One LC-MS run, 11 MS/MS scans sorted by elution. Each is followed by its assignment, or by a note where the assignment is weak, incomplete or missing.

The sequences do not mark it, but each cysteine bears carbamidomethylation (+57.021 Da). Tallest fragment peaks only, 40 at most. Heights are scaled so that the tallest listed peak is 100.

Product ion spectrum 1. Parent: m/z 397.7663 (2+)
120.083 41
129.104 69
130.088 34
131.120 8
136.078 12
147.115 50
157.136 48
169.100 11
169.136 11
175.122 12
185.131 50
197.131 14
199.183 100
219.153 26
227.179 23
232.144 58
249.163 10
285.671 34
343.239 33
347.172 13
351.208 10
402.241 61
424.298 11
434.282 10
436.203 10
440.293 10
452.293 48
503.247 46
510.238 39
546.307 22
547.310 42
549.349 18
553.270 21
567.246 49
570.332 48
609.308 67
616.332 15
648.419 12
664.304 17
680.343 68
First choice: none found

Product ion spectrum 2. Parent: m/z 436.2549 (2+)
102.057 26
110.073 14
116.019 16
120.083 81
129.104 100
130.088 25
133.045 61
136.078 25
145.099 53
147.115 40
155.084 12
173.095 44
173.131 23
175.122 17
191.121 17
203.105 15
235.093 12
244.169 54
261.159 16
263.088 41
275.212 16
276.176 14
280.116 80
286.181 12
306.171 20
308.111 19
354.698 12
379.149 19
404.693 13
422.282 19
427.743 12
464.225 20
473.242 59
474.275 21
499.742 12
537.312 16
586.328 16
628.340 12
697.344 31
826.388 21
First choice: TAIIPN[+0.9840]NK - highly likely, 85%; else TAIIPNN[+0.9840]K - less likely, 10%
Elemental formula: C38H66N10O13
Precursor error: +16.2 ppm
Explained intensity: 34%
Bonds covered: 5 of 7
Protein match: L-lactate dehydrogenase (ldh, A0A2X0QQL6)
What each peak is for the leading candidate: 147.115 is y1 | 261.159 is y2 | 473.242 is y4 | 586.328 is y5 | 173.095 is b2 | 286.181 is b3 | 129.104 is y1-H2O | 130.088 is y1-NH3 | 155.084 is b2-H2O | 145.099 is a2 | 427.743 is precursor-NH3++

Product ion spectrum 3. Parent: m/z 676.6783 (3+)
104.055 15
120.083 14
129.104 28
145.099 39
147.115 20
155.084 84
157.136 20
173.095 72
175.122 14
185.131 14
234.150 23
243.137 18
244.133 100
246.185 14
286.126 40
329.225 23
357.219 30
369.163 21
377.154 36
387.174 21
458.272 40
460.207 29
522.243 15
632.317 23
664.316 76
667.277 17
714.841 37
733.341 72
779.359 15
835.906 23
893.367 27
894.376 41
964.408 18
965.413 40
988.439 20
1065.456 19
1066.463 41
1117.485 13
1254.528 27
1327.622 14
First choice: TAAILETPLEGNASHEM[+15.9949]AR with an M+1 precursor - almost certain, 98%
Elemental formula: C84H139N25O31S
Explained intensity: 53%
Bonds covered: 10 of 18
Protein match: Holliday junction branch migration complex subunit RuvB (ruvB, A0A1D2KC19)
What each peak is: 175.122 is y1 | 522.243 is y4 | 988.439 is y9 | 1117.485 is y10 | 1327.622 is y12 | 664.316 is y12++ | 714.841 is y13++ | 779.359 is y14++ | 835.906 is y15++ | 173.095 is b2 | 244.133 is b3 | 357.219 is b4 | 632.317 is y12-CH4SO++ | 155.084 is b2-H2O | 145.099 is a2 | 329.225 is a4 | 157.136 is internal AI-CO | 185.131 is internal AI | 243.137 is internal LE | 104.055 is Imm-M

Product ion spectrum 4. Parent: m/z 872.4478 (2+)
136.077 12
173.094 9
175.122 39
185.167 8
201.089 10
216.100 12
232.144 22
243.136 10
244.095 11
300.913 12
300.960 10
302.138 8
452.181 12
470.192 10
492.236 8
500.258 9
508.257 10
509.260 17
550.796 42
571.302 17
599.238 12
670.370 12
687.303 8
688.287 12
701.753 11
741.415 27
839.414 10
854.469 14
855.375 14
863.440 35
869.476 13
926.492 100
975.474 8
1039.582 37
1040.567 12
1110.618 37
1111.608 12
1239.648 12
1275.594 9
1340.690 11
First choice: QSSTTEAIGQAVAH[+15.9949]TAR - more likely than not, 70%
What each peak is: 175.122 is y1 | 500.258 is y4 | 571.302 is y5 | 670.370 is y6 | 741.415 is y7 | 869.476 is y8 | 926.492 is y9 | 1039.582 is y10 | 1110.618 is y11 | 1239.648 is y12 | 1340.690 is y13 | 216.100 is b2 | 687.303 is b7-H2O | 688.287 is b7-NH3 | 863.440 is precursor-H2O++ | 173.094 is internal TA | 201.089 is internal EA | 302.138 is internal TEA

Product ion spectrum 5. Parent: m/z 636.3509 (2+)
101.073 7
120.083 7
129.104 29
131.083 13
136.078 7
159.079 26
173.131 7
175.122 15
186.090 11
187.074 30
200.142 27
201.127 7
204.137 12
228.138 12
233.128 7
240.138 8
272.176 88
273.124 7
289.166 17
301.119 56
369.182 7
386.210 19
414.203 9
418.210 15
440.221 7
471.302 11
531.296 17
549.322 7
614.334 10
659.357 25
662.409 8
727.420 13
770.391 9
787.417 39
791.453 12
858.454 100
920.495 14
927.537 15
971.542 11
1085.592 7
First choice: SAGQSLLNLDPR with an M+1 precursor - almost certain, 99%
Elemental formula: C53H91N17O19
Explained intensity: 29%
Bonds covered: 6 of 11
What each peak is: 175.122 is y1 | 272.176 is y2 | 614.334 is y5 | 727.420 is y6 | 927.537 is y8 | 159.079 is b2 | 131.083 is a2 | 273.124 is internal GQS | 386.210 is internal GQSL | 440.221 is internal NLDP | 101.073 is Imm-Q

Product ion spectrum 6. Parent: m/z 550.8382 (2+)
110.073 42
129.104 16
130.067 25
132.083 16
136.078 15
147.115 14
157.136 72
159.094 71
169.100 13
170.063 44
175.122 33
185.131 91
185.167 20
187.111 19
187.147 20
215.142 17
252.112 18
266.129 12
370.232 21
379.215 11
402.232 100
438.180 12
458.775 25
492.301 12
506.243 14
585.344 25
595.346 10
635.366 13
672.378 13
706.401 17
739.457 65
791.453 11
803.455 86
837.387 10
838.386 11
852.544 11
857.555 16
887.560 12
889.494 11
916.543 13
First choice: AILPAM[+15.9949]LTVR - almost certain, 99%
Elemental formula: C49H89N13O13S
Precursor error: +17.7 ppm
Explained intensity: 55%
Bonds covered: 5 of 9
Specificity: one end was not made by the enzyme
What each peak is: 175.122 is y1 | 635.366 is y5 | 706.401 is y6 | 803.455 is y7 | 402.232 is y7++ | 916.543 is y8 | 458.775 is y8++ | 185.131 is b2 | 739.457 is y7-CH4SO | 370.232 is y7-CH4SO++ | 852.544 is y8-CH4SO | 157.136 is a2 | 169.100 is internal PA | 187.147 is internal LT-CO | 215.142 is internal LT

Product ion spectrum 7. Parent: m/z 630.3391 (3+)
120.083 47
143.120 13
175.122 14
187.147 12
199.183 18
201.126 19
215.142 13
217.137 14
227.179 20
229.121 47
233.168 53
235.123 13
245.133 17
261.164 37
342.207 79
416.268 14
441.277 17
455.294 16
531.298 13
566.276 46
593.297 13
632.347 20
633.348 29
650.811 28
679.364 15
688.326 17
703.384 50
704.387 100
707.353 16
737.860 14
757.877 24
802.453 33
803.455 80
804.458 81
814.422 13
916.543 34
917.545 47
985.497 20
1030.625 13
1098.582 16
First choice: no peptide assigned

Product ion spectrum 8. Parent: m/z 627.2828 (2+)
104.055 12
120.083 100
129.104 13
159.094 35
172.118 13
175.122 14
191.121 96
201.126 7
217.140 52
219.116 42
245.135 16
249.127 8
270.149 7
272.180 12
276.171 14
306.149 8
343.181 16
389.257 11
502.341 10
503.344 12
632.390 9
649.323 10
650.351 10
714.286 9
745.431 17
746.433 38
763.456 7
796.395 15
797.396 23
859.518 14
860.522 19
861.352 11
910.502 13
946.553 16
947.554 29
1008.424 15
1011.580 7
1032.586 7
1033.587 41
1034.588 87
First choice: MLFFCYDEK with an M+1 precursor - about even, 45%
What each peak is: 714.286 is y5 | 861.352 is y6 | 1008.424 is y7 | 245.135 is b2 | 217.140 is a2 | 104.055 is Imm-M | 120.083 is Imm-F

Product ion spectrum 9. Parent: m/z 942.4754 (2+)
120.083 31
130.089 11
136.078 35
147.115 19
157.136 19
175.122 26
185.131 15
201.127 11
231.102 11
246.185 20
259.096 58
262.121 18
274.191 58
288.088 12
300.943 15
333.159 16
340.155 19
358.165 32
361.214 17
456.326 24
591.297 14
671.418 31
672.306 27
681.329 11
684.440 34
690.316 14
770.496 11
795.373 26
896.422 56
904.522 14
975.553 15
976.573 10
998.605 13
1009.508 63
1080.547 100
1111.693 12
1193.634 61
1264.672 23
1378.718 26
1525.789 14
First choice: EEVFNALALTNYEDVR with an M+1 precursor - almost certain, 99%
Elemental formula: C83H127N21O29
Explained intensity: 73%
Bonds covered: 12 of 15
Protein match: Uracil-DNA glycosylase (ung, A0A2X0RVD1)
What each peak is: 175.122 is y1 | 274.191 is y2 | 681.329 is y5 | 795.373 is y6 | 896.422 is y7 | 1009.508 is y8 | 1080.547 is y9 | 1193.634 is y10 | 1264.672 is y11 | 1378.718 is y12 | 1525.789 is y13 | 259.096 is b2 | 358.165 is b3 | 690.316 is b6 | 340.155 is b3-H2O | 672.306 is b6-H2O | 231.102 is a2 | 157.136 is internal AL-CO | 185.131 is internal AL | 262.121 is internal FN | 333.159 is internal FNA | 120.083 is Imm-F | 136.078 is Imm-Y

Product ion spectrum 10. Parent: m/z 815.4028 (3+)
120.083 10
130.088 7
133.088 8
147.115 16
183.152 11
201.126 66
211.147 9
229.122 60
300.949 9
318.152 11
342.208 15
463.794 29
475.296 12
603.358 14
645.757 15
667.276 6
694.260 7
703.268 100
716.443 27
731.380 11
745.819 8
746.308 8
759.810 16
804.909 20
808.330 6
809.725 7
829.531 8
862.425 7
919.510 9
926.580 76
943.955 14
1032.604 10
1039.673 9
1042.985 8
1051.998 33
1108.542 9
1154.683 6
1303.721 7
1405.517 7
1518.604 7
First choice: no reliable match

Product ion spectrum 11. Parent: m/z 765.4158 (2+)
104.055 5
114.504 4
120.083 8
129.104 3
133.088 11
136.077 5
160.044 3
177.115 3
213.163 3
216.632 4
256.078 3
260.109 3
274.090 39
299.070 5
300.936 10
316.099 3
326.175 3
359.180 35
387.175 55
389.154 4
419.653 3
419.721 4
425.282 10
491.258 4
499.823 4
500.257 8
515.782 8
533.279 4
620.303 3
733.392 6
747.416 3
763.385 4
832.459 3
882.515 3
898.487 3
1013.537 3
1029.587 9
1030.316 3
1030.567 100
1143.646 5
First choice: [+27.9949]-MNLIPTVIEQTSR - highly likely, 90%
Elemental formula: C65H112N18O22S
Precursor error: +16.4 ppm
Explained intensity: 73%
Bonds covered: 8 of 12
Protein match: ATP-dependent Clp protease proteolytic subunit (clpP, A0A1D2LGV8)
What each peak is: 491.258 is y4 | 620.303 is y5 | 733.392 is y6 | 832.459 is y7 | 1030.567 is y9 | 515.782 is y9++ | 1143.646 is y10 | 160.044 is b1 | 274.090 is b2 | 387.175 is b3 | 500.257 is b4 | 1013.537 is y9-NH3 | 256.078 is b2-H2O | 359.180 is a3 | 213.163 is internal VI | 425.282 is internal LIPT | 104.055 is Imm-M

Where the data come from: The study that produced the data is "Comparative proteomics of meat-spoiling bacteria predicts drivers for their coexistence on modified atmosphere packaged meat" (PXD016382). Experimental condition: material: bacterial cells; medium: meat simulation medium; time: exponential growth phase. Digestion protease: trypsin. Fragmentation: HCD; instrument: Q Exactive HF-X.